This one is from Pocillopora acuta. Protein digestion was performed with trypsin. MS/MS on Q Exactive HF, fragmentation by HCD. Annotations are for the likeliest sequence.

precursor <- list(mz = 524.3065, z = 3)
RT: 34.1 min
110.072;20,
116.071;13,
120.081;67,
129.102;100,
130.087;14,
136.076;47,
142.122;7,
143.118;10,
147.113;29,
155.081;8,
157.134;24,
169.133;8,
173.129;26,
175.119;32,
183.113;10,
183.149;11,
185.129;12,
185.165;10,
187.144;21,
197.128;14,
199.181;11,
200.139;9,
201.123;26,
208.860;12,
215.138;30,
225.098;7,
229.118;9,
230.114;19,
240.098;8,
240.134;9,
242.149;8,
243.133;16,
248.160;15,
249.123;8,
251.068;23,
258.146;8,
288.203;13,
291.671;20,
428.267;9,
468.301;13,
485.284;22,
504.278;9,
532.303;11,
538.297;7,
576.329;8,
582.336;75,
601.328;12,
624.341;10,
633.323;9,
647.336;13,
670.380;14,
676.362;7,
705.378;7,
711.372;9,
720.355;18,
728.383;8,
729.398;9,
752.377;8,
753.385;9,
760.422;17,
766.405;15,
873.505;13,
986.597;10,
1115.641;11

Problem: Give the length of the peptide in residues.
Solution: Peptide length = 13 residues.

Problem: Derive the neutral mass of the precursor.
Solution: Taking the proton mass 1.00728 off the m/z and then multiplying by 3 gives 1569.898 Da.

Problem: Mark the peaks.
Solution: 147.113 -> y1; 532.303 -> y4; 647.336 -> y5; 760.422 -> y6; 873.505 -> y7; 986.597 -> y8; 1115.641 -> y9; 215.138 -> b2; 129.102 -> y1-H2O; 130.087 -> y1-NH3; 258.146 -> y2-NH3; 485.284 -> y8-NH3²⁺; 670.380 -> y11-NH3²⁺; 197.128 -> b2-H2O; 187.144 -> a2

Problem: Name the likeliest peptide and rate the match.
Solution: ITQLELLLDKEQK
Conf.: 99%

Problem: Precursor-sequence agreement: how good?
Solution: m/z calculated: 524.3065. Resulting error: -0.1 ppm.